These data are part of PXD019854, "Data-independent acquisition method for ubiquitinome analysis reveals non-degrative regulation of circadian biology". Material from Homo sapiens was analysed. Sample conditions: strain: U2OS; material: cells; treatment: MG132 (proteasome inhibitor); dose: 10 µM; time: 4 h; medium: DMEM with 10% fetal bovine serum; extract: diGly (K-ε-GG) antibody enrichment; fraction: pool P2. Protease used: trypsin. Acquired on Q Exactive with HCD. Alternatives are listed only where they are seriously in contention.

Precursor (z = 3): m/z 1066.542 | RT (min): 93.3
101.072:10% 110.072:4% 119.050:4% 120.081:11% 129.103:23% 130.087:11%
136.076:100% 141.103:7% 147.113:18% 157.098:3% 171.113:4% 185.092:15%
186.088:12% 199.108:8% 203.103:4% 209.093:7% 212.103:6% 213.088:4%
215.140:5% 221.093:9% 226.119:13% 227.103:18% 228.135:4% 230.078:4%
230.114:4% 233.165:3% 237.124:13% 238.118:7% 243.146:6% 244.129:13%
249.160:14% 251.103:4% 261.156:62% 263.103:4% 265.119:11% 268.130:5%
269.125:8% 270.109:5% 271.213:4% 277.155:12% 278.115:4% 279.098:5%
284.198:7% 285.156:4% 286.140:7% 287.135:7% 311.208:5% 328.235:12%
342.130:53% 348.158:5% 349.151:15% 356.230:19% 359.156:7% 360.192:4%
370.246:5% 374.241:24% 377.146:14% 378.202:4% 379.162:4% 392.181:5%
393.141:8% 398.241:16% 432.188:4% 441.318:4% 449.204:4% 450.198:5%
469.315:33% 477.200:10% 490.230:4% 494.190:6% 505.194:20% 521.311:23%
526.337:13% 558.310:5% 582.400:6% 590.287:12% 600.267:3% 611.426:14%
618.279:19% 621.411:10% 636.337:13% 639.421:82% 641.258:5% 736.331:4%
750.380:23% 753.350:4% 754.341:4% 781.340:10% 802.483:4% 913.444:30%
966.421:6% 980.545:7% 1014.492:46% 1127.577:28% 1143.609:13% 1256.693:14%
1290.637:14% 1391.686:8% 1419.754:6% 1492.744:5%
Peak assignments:
ion	m/z
y1	147.113
y2	261.156
y3	374.241
y4	521.311
y5	636.337
y6	750.380
y7	913.444
y8	1014.492
y9	1127.577
y10	1290.637
y11	1391.686
y12	1492.744
b2	356.230
b3	469.315
b4	526.337
b5	639.421
b8	980.545
b9	1143.609
b10	1256.693
b11	1419.754
y1-H2O	129.103
y1-NH3	130.087
y2-H2O	243.146
y2-NH3	244.129
b5-H2O	621.411
b5-H2O++	311.208
a2	328.235
a3	441.318
a5	611.426
int LG	171.113
int TT-H2O	185.092
int GQ	186.088
int PE-CO	199.108
int TT	203.103
int PE-H2O	209.093
int QT-H2O	212.103
int LT	215.140
int YG	221.093
int PE	227.103
int IN	228.135
int ND	230.078
int QT	230.114
int TY-CO	237.124
int YL-CO	249.160
int DY-CO	251.103
int DF	263.103
int TY	265.119
int GQT-H2O	269.125
int YL	277.155
int YN	278.115
int DY	279.098
int LLG	284.198
int GQT	287.135
int PED	342.130
int YGQ	349.151
int TYL-H2O	360.192
int NDF	377.146
int TYL	378.202
int TYN	379.162
int DYL	392.181
int YND	393.141
int YGQT	450.198
int NDFI	490.230
int TYND	494.190
int PEDY	505.194
int PEDYL	618.279
int PEDYLY	781.340
imm. Q	101.072
imm. F	120.081
imm. Y	136.076
Candidates:
* K(gg)LLGLPEDYLYGQTTTYLTYNDFINK - very high
Modified residues: a diglycine remnant of ubiquitin on K1
Theoretical neutral mass: 3196.5968 Da
Bonds covered: 20 of 25
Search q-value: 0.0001
Organism: Homo sapiens
Precursor neutral mass: 3196.604 Da